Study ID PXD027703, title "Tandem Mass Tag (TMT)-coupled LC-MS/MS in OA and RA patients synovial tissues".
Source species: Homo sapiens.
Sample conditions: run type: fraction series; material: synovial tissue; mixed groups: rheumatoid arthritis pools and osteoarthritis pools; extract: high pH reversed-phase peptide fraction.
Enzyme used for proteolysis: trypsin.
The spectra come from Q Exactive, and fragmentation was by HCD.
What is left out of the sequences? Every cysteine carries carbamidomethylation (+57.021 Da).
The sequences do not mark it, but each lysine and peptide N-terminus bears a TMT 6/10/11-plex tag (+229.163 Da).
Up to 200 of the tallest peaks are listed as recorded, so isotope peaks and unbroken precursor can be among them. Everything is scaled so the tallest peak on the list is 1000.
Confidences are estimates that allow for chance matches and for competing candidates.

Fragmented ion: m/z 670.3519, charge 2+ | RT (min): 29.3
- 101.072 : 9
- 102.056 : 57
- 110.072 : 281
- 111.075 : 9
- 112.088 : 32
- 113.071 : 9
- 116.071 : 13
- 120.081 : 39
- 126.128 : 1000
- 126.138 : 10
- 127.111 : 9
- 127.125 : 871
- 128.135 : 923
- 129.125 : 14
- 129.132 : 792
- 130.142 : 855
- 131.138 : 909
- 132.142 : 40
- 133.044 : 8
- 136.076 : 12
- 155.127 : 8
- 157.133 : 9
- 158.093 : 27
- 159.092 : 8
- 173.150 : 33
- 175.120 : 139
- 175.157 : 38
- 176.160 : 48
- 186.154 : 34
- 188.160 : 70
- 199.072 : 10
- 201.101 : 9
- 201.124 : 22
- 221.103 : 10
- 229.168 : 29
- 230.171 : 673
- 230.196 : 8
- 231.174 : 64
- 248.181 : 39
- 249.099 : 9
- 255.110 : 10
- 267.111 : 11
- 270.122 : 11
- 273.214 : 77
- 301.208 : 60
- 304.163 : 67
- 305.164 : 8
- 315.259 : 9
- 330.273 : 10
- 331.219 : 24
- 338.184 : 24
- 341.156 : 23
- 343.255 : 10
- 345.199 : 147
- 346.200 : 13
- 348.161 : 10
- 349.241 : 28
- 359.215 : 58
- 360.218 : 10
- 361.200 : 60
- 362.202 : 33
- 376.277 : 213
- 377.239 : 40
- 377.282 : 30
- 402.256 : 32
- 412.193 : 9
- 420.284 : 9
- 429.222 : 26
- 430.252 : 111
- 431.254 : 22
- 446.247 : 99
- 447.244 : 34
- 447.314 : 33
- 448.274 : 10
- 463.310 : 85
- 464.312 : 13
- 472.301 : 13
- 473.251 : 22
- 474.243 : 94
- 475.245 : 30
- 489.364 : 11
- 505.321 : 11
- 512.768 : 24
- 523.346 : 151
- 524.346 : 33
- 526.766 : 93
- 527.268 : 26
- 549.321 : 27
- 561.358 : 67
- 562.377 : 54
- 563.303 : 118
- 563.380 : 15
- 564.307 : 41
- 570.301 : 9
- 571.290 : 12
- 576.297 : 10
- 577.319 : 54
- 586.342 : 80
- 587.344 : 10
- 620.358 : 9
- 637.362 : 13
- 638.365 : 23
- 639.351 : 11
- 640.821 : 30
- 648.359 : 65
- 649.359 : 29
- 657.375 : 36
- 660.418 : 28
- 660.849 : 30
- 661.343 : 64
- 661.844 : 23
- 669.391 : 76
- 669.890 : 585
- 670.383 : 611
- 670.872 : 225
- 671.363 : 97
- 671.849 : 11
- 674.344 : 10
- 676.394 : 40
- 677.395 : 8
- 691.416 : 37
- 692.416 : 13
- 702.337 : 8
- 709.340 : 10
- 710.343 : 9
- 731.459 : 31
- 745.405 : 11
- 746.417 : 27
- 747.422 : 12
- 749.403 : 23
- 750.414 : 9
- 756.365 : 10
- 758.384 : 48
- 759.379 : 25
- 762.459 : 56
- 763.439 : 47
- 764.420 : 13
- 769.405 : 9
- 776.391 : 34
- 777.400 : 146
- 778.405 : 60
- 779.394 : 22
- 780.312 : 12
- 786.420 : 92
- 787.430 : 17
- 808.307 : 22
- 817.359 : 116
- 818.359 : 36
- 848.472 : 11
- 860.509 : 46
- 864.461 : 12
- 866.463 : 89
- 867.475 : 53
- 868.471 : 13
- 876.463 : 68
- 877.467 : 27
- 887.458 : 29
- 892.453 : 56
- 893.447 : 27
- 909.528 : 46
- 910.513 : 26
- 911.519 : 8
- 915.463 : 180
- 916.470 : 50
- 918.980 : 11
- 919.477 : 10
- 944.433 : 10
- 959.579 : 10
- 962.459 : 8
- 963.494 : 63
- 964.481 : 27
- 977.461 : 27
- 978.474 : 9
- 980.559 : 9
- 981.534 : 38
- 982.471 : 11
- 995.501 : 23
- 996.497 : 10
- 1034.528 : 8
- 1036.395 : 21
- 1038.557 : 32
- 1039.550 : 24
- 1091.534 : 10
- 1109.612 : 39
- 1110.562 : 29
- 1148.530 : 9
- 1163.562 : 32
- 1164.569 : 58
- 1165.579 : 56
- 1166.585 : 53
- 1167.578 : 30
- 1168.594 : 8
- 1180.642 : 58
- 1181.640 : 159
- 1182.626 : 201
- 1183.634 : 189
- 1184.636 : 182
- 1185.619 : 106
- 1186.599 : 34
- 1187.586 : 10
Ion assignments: 376.277: y1, 523.346: y2, 638.365: y3, 769.405: y4, 866.463: y5, 995.501: y6, 345.199: b1, 474.243: b2, 571.290: b3, 702.337: b4, 817.359: b5, 620.358: y3-H2O, 446.247: a2, 661.343: parent-H2O^2, 102.056: immonium E, 120.081: immonium F, 230.171: intact tag, 126.128: reporter ion, 127.125: reporter ion, 128.135: reporter ion, 129.125: reporter ion, 129.132: reporter ion, 130.142: reporter ion, 131.138: reporter ion, 132.142: reporter ion 13C, 231.174: intact tag 13C, 346.200: b1 13C, 377.282: y1 13C, 475.245: b2 13C, 524.346: y2 13C, 661.844: parent-H2O^2 13C, 818.359: b5 13C, 867.475: y5 13C, 868.471: y5 13C2, 996.497: y6 13C
Likeliest peptide: DEPMDFK
Est. probability: 0.98
Mods: only the fixed ones | Mass error: -0.2 ppm | Intensity explained: 50% | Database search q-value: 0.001 | Peptide ends: one end was not made by the enzyme